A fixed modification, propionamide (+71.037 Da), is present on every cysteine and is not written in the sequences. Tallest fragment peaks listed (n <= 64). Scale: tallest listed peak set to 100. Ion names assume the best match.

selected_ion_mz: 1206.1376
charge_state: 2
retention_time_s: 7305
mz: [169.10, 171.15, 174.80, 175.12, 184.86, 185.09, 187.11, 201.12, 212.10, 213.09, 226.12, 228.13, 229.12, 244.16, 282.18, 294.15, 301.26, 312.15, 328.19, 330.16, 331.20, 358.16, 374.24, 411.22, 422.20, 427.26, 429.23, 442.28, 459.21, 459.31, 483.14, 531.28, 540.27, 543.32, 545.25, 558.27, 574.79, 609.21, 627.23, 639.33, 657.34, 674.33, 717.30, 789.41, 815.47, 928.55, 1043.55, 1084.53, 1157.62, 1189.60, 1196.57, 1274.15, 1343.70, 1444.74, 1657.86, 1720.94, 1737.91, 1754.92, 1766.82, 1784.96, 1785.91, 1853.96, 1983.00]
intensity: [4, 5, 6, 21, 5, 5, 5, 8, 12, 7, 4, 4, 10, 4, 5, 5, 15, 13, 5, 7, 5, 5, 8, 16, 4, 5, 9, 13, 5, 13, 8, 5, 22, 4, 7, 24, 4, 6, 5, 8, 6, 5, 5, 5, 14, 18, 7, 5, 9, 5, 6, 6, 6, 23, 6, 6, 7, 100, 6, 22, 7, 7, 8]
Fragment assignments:
* 175.12 = y1
* 459.31 = y4
* 815.47 = y8
* 928.55 = y9
* 1157.62 = y11
* 1343.70 = y12
* 1444.74 = y13
* 1657.86 = y15
* 1754.92 = y16
* 1853.96 = y17
* 1983.00 = y18
* 330.16 = b3
* 429.23 = b4
* 558.27 = b5
* 657.34 = b6
* 442.28 = y4-NH3
* 1737.91 = y16-NH3
* 213.09 = b2-H2O
* 312.15 = b3-H2O
* 411.22 = b4-H2O
* 540.27 = b5-H2O
* 639.33 = b6-H2O
* 201.12 = int TV
* 212.10 = int PN
* 228.13 = int IGG
* 229.12 = int VE
* 328.19 = int VVE
Proposed peptide: ETVVEVPNVTWNDIGGLEGVKR
Match confidence: almost certain, 99%
Other candidates: none in contention
PTMs: none
Formula: C106H171N29O35
Calculated mass: 2410.2492 Da
Cleavages seen: 12 of 21
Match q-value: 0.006
Observed mass: 2410.261 Da
Residues whose order the peaks leave open: E1-V3, N8-V9, N12-D13, G15-E18, G19-K21

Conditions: Sample details: method: Q Exactive HF. Peptides were produced with trypsin as the protease. How were the ions fragmented? By HCD.